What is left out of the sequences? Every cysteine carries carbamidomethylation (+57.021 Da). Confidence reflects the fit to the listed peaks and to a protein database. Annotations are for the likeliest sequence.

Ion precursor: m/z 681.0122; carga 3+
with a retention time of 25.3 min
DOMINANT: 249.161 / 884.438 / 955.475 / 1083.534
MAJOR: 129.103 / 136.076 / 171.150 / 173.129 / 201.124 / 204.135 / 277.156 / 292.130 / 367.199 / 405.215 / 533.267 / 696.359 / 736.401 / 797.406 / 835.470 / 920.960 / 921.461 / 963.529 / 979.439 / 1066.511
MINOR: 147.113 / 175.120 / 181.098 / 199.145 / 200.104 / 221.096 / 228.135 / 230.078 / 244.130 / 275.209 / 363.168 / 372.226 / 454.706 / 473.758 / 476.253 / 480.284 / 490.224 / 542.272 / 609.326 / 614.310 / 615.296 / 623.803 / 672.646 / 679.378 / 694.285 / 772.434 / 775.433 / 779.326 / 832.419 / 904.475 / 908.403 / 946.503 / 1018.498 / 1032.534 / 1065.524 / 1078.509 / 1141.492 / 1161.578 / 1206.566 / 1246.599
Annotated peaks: 147.113 -> y1 | 275.209 -> y2 | 679.378 -> y5 | 736.401 -> y6 | 835.470 -> y7 | 963.529 -> y8 | 920.960 -> y16(2+) | 614.310 -> y16(3+) | 201.124 -> b2 | 908.403 -> b8 | 454.706 -> b8(2+) | 979.439 -> b9 | 490.224 -> b9(2+) | 1078.509 -> b10 | 1206.566 -> b11 | 129.103 -> y1-H2O | 946.503 -> y8-NH3 | 473.758 -> y8-NH3(2+) | 173.129 -> a2 | 136.076 -> imm. Y | 921.461 -> y16(2+)+i
Match: TVDKDGYEAVQVGFQEKK
Assignment confidence: 99%
Modified residues: none
Elemental formula: C90H141N23O31
Calculated monoisotopic mass: 2040.0164 Da
Matched intensity: 32%
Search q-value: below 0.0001
Precursor neutral mass: 2040.015 Da
Order taken from the database: T1-V2, D3-E8, F14-E16
Likely co-fragmented peptide: IYQASTSELYGK, charge 2, m/z 680.34; its peaks: 204.135 -> y2 | 277.156 -> b2 | 367.199 -> y3 | 405.215 -> b3 | 476.253 -> b4 | 480.284 -> y4 | 609.326 -> y5 | 696.359 -> y6 | 797.406 -> y7 | 884.438 -> y8 | 955.475 -> y9 | 1083.534 -> y10 | 1246.599 -> y11

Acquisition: Experimental condition: organism: mouse cecal microbiota; treatment: 100% U-13C glucose labelling; medium: deoxygenated M9 medium with 0.3 g/L sodium thioglycolate; setting: anaerobic incubation. Enzyme used for proteolysis: trypsin. Acquired on Orbitrap Fusion Lumos with HCD.